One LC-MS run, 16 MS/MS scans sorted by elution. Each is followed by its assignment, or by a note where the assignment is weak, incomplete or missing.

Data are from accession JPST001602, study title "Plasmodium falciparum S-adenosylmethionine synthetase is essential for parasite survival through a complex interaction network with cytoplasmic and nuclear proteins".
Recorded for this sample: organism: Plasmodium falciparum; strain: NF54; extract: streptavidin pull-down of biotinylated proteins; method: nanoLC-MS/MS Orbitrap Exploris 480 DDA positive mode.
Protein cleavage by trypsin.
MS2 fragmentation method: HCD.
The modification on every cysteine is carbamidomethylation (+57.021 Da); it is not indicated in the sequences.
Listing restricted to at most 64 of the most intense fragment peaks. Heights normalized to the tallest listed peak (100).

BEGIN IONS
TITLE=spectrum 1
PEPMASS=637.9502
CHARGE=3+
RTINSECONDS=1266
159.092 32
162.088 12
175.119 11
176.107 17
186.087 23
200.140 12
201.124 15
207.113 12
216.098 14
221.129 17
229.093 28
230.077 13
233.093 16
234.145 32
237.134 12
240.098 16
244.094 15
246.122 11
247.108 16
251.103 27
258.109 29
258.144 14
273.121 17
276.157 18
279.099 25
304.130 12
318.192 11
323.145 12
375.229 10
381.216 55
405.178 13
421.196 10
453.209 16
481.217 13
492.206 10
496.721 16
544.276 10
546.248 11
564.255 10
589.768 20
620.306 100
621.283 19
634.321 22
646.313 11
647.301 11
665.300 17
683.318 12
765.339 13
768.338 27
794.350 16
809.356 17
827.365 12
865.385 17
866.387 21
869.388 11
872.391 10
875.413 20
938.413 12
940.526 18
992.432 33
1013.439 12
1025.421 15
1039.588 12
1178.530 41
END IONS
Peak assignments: 276.157 (y2) | 375.229 (y3) | 768.338 (y6) | 453.209 (y7²⁺) | 992.432 (y8) | 496.721 (y8²⁺) | 546.248 (y9²⁺) | 1178.530 (y10) | 589.768 (y10²⁺) | 646.313 (y11²⁺) | 279.099 (b2) | 258.144 (y2-H2O) | 866.387 (y15-NH3²⁺) | 251.103 (a2)
Proposed sequence: YDNNNLSVSHYDDVEK [99%]
Mass error: +0.3 ppm | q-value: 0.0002

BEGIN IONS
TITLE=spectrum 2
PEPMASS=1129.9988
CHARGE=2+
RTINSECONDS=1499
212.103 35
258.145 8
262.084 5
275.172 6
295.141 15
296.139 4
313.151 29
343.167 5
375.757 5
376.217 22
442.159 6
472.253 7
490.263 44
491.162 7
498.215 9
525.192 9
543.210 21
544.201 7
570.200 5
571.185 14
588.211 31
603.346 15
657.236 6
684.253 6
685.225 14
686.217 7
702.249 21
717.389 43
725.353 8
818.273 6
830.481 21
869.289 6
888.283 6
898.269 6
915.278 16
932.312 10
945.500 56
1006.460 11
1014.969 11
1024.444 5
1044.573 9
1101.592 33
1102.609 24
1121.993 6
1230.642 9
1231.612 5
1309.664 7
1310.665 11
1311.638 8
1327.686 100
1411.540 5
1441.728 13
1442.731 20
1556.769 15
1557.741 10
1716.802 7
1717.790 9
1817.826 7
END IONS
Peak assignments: 275.172 (y2) | 376.217 (y3) | 490.263 (y4) | 603.346 (y5) | 717.389 (y6) | 830.481 (y7) | 945.500 (y8) | 1044.573 (y9) | 1101.592 (y10) | 1230.642 (y11) | 1327.686 (y12) | 1441.728 (y13) | 1556.769 (y14) | 1716.802 (y15) | 1817.826 (y16) | 1014.969 (y18²⁺) | 442.159 (b4) | 543.210 (b5) | 818.273 (b7) | 932.312 (b8) | 258.145 (y2-NH3) | 472.253 (y4-H2O) | 1309.664 (y12-H2O) | 1310.665 (y12-NH3) | 1006.460 (y18-NH3²⁺) | 525.192 (b5-H2O) | 685.225 (b6-H2O) | 686.217 (b6-NH3) | 915.278 (b8-NH3) | 212.103 (int. PN) | 262.084 (int. TC) | 295.141 (int. PNT-H2O) | 313.151 (int. PNT) | 588.211 (int. PNTCD) | 702.249 (int. PNTCDN) | 1442.731 (y13 iso1)
Proposed sequence: DDPNTCDNPEGVDININTQK [99%]
Mass error: +3.2 ppm | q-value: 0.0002

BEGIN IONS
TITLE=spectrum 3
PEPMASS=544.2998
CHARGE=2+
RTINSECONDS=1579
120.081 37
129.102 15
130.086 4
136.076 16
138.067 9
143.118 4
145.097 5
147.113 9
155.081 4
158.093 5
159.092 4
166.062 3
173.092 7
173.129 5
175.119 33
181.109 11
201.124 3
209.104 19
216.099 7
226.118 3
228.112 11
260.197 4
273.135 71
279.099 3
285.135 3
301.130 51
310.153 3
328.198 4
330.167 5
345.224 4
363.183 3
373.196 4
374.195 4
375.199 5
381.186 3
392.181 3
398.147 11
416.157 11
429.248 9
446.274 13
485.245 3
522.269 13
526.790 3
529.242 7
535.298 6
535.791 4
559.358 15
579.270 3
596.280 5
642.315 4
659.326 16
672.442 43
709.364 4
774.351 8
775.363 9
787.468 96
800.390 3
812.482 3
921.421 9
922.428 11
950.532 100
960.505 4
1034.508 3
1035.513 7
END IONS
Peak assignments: 175.119 (y1) | 345.224 (y3) | 446.274 (y4) | 559.358 (y5) | 672.442 (y6) | 787.468 (y7) | 950.532 (y8) | 301.130 (b2) | 416.157 (b3) | 529.242 (b4) | 800.390 (b7) | 158.093 (y1-NH3) | 328.198 (y3-NH3) | 429.248 (y4-NH3) | 398.147 (b3-H2O) | 363.183 (b6-H2O²⁺) | 273.135 (a2) | 535.298 (precursor-H2O²⁺) | 535.791 (precursor-NH3²⁺) | 279.099 (int. YD) | 392.181 (int. YDL) | 136.076 (imm Y)
Proposed sequence: HYDLITGIR [99%]
Mass error: +2.6 ppm | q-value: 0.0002
Looks chimeric with: HATASQLFDHFAER/3 at m/z 543.93, with 209.104 (b2) | 310.153 (b3) | 375.199 (y3) | 381.186 (b4) | 522.269 (y4) | 596.280 (b6) | 659.326 (y5) | 709.364 (b7) | 774.351 (y6) | 921.421 (y7) | 1034.508 (y8)

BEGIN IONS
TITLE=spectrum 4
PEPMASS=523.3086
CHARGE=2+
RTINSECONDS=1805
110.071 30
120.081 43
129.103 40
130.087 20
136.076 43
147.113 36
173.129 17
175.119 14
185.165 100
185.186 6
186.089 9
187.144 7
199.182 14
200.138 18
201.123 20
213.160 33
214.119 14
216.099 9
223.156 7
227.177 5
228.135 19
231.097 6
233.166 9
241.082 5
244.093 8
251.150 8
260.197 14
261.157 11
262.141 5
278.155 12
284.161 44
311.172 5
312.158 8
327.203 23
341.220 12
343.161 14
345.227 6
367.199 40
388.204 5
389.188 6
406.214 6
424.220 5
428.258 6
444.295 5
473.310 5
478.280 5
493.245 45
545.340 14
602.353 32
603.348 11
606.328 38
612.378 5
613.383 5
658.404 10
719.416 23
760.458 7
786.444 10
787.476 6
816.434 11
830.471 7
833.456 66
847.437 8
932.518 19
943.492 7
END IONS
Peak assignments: 147.113 (y1) | 278.155 (y2) | 406.214 (y3) | 493.245 (y4) | 606.328 (y5) | 719.416 (y6) | 833.456 (y7) | 932.518 (y8) | 213.160 (b2) | 327.203 (b3) | 129.103 (y1-H2O) | 130.087 (y1-NH3) | 388.204 (y3-H2O) | 389.188 (y3-NH3) | 816.434 (y7-NH3) | 185.165 (a2) | 341.220 (int. NLI)
Proposed sequence: IVNLISQMK [99%]
Mass error: +2.4 ppm | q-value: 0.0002

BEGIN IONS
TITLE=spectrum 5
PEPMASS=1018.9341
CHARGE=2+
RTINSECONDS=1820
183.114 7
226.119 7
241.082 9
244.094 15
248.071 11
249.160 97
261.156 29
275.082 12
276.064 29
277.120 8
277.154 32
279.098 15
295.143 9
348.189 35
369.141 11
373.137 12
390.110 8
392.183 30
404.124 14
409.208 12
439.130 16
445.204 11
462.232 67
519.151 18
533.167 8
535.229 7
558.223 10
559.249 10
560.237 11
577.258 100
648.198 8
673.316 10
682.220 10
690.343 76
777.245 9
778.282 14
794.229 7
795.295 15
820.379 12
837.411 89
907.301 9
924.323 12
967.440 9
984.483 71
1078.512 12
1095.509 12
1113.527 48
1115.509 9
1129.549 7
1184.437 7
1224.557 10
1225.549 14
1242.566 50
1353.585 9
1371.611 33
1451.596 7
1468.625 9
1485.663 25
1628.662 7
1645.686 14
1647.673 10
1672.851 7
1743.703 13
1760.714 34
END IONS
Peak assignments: 261.156 (y2) | 348.189 (y3) | 462.232 (y4) | 577.258 (y5) | 690.343 (y6) | 837.411 (y7) | 984.483 (y8) | 1113.527 (y9) | 1242.566 (y10) | 1371.611 (y11) | 1485.663 (y12) | 1645.686 (y13) | 1760.714 (y14) | 277.154 (b2) | 392.183 (b3) | 795.295 (b6) | 445.204 (y4-NH3) | 559.249 (y5-H2O) | 560.237 (y5-NH3) | 673.316 (y6-NH3) | 820.379 (y7-NH3) | 1095.509 (y9-H2O) | 1224.557 (y10-H2O) | 1225.549 (y10-NH3) | 1468.625 (y12-NH3) | 1628.662 (y13-NH3) | 1743.703 (y14-NH3) | 249.160 (a2) | 244.094 (int. NE) | 248.071 (int. DC-CO) | 275.082 (int. CN) | 276.064 (int. DC) | 277.120 (int. EF) | 279.098 (int. YD) | 295.143 (int. FF) | 373.137 (int. NEE) | 390.110 (int. DCN) | 404.124 (int. CNE) | 439.130 (int. YDC) | 519.151 (int. DCNE) | 533.167 (int. CNEE)
Proposed sequence: IYDCNEEEFFLDNSNK [99%]
Mass error: +3.3 ppm | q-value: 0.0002

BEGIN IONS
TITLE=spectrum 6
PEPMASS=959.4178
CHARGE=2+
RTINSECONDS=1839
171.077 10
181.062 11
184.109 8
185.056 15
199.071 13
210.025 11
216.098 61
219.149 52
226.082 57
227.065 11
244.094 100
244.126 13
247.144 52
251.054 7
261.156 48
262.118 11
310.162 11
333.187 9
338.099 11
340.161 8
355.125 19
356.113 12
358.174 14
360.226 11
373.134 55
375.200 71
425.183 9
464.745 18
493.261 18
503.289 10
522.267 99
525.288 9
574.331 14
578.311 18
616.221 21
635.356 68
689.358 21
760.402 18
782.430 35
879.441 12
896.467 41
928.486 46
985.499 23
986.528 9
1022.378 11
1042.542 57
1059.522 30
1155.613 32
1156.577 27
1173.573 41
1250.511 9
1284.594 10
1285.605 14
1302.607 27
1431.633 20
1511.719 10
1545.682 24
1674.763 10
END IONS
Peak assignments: 261.156 (y2) | 375.200 (y3) | 522.267 (y4) | 635.356 (y5) | 782.430 (y6) | 896.467 (y7) | 1059.522 (y8) | 1173.573 (y9) | 1302.607 (y10) | 1431.633 (y11) | 1545.682 (y12) | 1674.763 (y13) | 244.094 (b2) | 373.134 (b3) | 616.221 (b5) | 1022.378 (b8) | 244.126 (y2-NH3) | 358.174 (y3-NH3) | 879.441 (y7-NH3) | 1284.594 (y10-H2O) | 1285.605 (y10-NH3) | 226.082 (b2-H2O) | 227.065 (b2-NH3) | 355.125 (b3-H2O) | 356.113 (b3-NH3) | 216.098 (a2) | 262.118 (int. NF) | 425.183 (int. YNF)
Proposed sequence: NEENEENYNFLFNNK [99%]
Mass error: +1.8 ppm | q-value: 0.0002

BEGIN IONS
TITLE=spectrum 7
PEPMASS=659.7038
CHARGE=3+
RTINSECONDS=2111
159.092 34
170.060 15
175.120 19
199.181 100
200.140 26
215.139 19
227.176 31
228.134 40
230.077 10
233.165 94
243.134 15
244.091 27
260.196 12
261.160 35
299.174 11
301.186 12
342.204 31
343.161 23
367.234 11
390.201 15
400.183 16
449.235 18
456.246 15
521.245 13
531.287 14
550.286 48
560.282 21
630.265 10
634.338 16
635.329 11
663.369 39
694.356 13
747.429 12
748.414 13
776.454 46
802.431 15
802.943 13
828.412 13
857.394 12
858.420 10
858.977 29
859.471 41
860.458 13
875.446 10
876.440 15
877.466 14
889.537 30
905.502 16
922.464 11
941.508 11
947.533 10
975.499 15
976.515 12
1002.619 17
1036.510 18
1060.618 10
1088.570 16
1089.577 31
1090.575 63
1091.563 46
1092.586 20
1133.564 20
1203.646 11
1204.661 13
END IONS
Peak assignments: 449.235 (y5) | 550.286 (y6) | 663.369 (y7) | 776.454 (y8) | 889.537 (y9) | 1002.619 (y10) | 802.431 (y15²⁺) | 858.977 (y16²⁺) | 261.160 (b2) | 1088.570 (b9) | 233.165 (a2) | 343.161 (int. LND) | 456.246 (int. ILND)
Proposed sequence: FILNDEDKIILITSGGTK [90%]
Mass error: +3.3 ppm | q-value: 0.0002

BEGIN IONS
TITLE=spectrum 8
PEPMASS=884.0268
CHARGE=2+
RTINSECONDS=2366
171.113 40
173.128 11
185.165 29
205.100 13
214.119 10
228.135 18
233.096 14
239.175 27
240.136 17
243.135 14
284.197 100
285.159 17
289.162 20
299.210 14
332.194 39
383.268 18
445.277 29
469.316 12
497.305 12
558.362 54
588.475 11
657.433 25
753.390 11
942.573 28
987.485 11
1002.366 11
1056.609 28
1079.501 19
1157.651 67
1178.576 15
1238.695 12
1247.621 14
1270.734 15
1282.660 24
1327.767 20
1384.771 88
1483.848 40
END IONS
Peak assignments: 332.194 (y3) | 445.277 (y4) | 558.362 (y5) | 657.433 (y6) | 942.573 (y9) | 1056.609 (y10) | 1157.651 (y11) | 1270.734 (y12) | 1327.767 (y13) | 1384.771 (y14) | 1483.848 (y15) | 171.113 (b2) | 284.197 (b3) | 383.268 (b4) | 497.305 (b6) | 469.316 (a6) | 214.119 (int. VGG) | 228.135 (int. LN)
Proposed sequence: GIIVGGLTNGDIVLLNAK [99%]
Mass error: +5.0 ppm | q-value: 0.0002

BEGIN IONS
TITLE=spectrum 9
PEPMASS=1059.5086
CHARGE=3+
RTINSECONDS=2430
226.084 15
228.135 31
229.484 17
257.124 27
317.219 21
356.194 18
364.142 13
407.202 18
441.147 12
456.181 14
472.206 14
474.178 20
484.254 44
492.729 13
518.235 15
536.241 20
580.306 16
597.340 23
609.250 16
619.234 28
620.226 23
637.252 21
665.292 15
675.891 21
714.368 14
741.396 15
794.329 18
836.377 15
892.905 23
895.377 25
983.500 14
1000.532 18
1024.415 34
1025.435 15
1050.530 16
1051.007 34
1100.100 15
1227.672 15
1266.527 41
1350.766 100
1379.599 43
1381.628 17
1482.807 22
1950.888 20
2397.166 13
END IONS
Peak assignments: 407.202 (y3) | 536.241 (y4) | 665.292 (y5) | 794.329 (y6) | 895.377 (y7) | 1024.415 (y8) | 1266.527 (y10) | 1379.599 (y11) | 228.135 (b2) | 356.194 (b3) | 484.254 (b4) | 597.340 (b5) | 1000.532 (b8) | 1227.672 (b10) | 518.235 (y4-H2O) | 580.306 (b5-NH3) | 983.500 (b8-NH3) | 257.124 (int. QQ) | 472.206 (int. LEND)
Proposed sequence: NIQQIFQQNILENDVLNQETEEEMEK [99%]
Mass error: +1.9 ppm | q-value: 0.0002

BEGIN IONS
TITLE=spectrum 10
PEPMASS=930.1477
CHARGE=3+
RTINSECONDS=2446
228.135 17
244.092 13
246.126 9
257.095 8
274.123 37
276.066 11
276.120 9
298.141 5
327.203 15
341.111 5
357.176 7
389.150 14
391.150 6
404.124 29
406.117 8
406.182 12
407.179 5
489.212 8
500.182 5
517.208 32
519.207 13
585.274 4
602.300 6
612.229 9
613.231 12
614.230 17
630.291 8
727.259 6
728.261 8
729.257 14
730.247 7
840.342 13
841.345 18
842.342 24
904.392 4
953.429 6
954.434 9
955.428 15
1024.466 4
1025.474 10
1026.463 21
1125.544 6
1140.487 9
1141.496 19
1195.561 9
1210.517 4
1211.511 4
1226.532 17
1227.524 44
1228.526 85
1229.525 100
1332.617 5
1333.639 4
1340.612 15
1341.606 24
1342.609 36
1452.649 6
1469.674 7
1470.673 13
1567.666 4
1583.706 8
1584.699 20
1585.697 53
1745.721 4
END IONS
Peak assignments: 1195.561 (y10) | 1332.617 (y11) | 1125.544 (y19²⁺) | 228.135 (b2) | 327.203 (b3)
Proposed sequence: LNVLVGYVEQVEIHPDADTLYCLK [60%]

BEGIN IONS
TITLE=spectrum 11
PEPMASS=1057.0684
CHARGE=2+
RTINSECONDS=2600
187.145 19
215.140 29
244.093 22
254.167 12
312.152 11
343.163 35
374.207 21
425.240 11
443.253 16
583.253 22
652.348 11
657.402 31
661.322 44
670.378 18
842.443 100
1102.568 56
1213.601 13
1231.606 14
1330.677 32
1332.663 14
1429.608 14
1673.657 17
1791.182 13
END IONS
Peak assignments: 842.443 (y7) | 1102.568 (y9) | 1231.606 (y10) | 1330.677 (y11) | 215.140 (b2) | 443.253 (b4) | 670.378 (b6) | 1213.601 (y10-H2O) | 425.240 (b4-H2O) | 187.145 (a2) | 343.163 (int. DLN) | 583.253 (int. PPLCD)
Proposed sequence: TLIDLNIVEPYPPLCDIK [90%]
Mass error: +2.2 ppm | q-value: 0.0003

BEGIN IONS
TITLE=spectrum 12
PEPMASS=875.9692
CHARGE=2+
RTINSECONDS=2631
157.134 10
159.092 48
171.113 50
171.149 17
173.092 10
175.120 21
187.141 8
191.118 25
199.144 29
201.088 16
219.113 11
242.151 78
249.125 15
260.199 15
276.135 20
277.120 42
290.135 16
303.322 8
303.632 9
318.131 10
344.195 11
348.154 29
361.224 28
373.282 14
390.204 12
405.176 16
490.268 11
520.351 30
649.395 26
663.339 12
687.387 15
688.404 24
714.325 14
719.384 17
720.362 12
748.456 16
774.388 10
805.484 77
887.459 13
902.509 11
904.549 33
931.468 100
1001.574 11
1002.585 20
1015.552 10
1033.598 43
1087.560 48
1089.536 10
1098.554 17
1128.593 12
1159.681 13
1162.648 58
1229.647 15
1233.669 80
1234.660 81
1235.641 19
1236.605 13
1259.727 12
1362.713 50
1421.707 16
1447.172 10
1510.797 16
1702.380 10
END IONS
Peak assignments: 260.199 (y2) | 373.282 (y3) | 520.351 (y4) | 649.395 (y5) | 748.456 (y6) | 805.484 (y7) | 904.549 (y8) | 1033.598 (y9) | 1162.648 (y10) | 1233.669 (y11) | 1362.713 (y12) | 171.113 (b2) | 242.151 (b3) | 276.135 (int. GAF) | 348.154 (int. AFE) | 390.204 (int. EFL) | 405.176 (int. GAFE)
Proposed sequence: IGAFEAEEVGVEFLLK [99%]
Mass error: +2.8 ppm | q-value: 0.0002

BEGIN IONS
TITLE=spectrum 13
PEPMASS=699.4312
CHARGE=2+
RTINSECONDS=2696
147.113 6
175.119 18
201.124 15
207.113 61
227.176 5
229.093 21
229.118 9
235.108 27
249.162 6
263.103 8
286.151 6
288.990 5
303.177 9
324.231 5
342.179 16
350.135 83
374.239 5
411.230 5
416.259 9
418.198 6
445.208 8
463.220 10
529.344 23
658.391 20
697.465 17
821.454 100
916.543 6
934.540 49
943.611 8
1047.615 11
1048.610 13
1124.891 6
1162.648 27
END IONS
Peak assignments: 147.113 (y1) | 374.239 (y3) | 697.465 (y6) | 943.611 (y8) | 229.093 (b2) | 342.179 (b3)
Proposed sequence: NNLLFVPLINIK [90%]
Mass error: +2.6 ppm | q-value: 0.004
Looks chimeric with: SFDLLYELIQR/2 at m/z 698.88, with 175.119 (y1) | 235.108 (b2) | 303.177 (y2) | 350.135 (b3) | 463.220 (b4) | 529.344 (y4) | 658.391 (y5) | 821.454 (y6) | 934.540 (y7) | 1162.648 (y9)

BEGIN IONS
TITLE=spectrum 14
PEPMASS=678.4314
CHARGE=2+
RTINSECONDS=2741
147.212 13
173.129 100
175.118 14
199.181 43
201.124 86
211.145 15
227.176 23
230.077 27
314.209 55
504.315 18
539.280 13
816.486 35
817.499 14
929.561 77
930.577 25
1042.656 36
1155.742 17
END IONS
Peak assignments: 816.486 (y7) | 929.561 (y8) | 1042.656 (y9) | 1155.742 (y10) | 201.124 (b2) | 314.209 (b3) | 173.129 (a2) | 199.181 (int. IL-CO) | 227.176 (int. IL)
Proposed sequence: SILILDLNTLIK [90%]
Mass error: +3.5 ppm | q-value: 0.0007

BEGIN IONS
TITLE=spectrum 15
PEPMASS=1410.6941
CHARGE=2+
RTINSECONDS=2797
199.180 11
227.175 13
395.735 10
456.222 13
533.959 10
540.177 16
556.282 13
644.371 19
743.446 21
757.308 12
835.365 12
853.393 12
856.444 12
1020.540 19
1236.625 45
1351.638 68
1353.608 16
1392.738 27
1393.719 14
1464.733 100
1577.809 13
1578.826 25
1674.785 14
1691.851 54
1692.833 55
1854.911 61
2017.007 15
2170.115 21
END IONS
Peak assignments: 644.371 (y5) | 743.446 (y6) | 1020.540 (y8) | 1236.625 (y10) | 1351.638 (y11) | 1464.733 (y12) | 1577.809 (y13) | 1691.851 (y14) | 1854.911 (y15) | 227.175 (b2) | 835.365 (b7-H2O) | 199.180 (a2) | 540.177 (int. TYCD) | 1578.826 (y13 iso1)
Proposed sequence: ILTYCDSLYNIIDSENYVNEILR [90%]
Mass error: +1.7 ppm | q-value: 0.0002

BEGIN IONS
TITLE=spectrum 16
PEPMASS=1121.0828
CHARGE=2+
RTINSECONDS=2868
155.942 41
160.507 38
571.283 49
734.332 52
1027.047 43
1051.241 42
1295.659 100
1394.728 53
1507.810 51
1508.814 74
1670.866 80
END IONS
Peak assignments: 1295.659 (y11) | 1394.728 (y12) | 1507.810 (y13) | 1670.866 (y14) | 734.332 (b6) | 1508.814 (y13 iso1)
Proposed sequence: LDENVYLVDCFTNVISVIK [60%]